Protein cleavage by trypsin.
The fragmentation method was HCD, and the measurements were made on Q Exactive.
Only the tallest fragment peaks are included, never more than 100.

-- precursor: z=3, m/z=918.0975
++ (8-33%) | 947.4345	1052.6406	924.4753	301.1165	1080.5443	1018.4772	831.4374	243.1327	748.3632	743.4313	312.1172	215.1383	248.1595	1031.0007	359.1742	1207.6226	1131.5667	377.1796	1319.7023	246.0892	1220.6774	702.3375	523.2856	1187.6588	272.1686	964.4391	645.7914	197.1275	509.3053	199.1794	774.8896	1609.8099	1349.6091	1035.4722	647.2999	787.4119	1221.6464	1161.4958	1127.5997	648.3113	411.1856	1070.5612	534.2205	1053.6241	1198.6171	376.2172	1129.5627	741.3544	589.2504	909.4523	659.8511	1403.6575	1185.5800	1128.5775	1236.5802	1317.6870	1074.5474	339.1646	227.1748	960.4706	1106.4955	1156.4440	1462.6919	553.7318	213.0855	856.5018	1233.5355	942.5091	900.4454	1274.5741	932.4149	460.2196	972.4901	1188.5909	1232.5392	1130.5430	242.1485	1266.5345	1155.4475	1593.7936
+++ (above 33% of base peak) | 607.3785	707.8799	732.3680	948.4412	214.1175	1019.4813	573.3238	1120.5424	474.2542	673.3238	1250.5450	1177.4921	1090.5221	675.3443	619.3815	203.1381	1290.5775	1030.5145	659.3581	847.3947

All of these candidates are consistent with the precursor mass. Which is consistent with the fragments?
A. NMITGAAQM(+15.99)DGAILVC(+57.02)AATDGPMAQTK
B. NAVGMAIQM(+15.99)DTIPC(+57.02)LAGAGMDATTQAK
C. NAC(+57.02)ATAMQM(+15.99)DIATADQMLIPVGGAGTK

Answer: A

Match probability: 99%
Matched peaks: {"242.15": "int. GAI", "246.09": "b2", "248.16": "y2", "359.17": "b3", "376.22": "y3", "460.22": "b4", "675.34": "y6", "732.37": "y7", "847.39": "y8", "948.44": "y9", "1019.48": "y10", "1090.52": "y11", "1177.49": "b12", "1232.54": "y12-H2O", "1233.54": "y12-H2O isotope", "1250.55": "y12", "1290.58": "b13", "1349.61": "y13", "1403.66": "b14", "1462.69": "y14"}